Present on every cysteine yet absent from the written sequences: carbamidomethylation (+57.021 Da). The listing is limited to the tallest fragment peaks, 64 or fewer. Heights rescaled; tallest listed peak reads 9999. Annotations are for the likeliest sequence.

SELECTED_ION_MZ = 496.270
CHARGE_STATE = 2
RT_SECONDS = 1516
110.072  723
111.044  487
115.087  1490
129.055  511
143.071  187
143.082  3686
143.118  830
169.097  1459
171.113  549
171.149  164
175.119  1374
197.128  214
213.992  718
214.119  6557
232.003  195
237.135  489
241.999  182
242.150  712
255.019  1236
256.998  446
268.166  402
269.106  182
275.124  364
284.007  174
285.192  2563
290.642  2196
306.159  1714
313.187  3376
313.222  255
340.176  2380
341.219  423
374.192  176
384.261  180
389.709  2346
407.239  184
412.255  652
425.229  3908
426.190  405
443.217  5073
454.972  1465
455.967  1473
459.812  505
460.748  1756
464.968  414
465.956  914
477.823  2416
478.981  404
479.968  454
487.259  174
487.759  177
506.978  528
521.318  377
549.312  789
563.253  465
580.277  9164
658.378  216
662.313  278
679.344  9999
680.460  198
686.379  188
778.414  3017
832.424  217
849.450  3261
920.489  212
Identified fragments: 110.072 (Imm-H), 115.087 (a2), 143.082 (b2), 143.118 (int(AV-CO)), 171.113 (int(AV)), 175.119 (y1), 214.119 (b3), 237.135 (int(VH)), 242.150 (int(AAV)), 269.106 (int(HM)), 275.124 (int(HH)), 285.192 (a4), 290.642 (y4^2), 306.159 (y2), 313.187 (b4), 340.176 (y5^2), 341.219 (int(AAVV)), 374.192 (int(VHH)), 384.261 (a5), 389.709 (y6^2), 407.239 (int(AVVH)), 412.255 (b5), 425.229 (y7^2), 426.190 (y3-NH3), 443.217 (y3), 460.748 (y8^2), 487.259 (prec-H2O^2), 487.759 (prec-H2O^2 iso1), 521.318 (a6), 549.312 (b6), 563.253 (y4-NH3), 580.277 (y4), 658.378 (a7), 662.313 (y5-NH3), 679.344 (y5), 686.379 (b7), 778.414 (y6), 832.424 (y7-NH3), 849.450 (y7), 920.489 (y8)
Candidates:
#1 AAAVVHHMR: very likely
Mods: none; Molecular formula: C42H70N16O10S; Monoisotopic mass: 990.5182 Da; From protein: Calcium/calmodulin-dependent protein kinase type 1G (CAMK1G, Q96NX5); Protein positions: 310-318; Taxon: Homo sapiens; Precursor neutral mass: 990.525 Da

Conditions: Sample source (organism): Homo sapiens. The peptide ions were fragmented by HCD.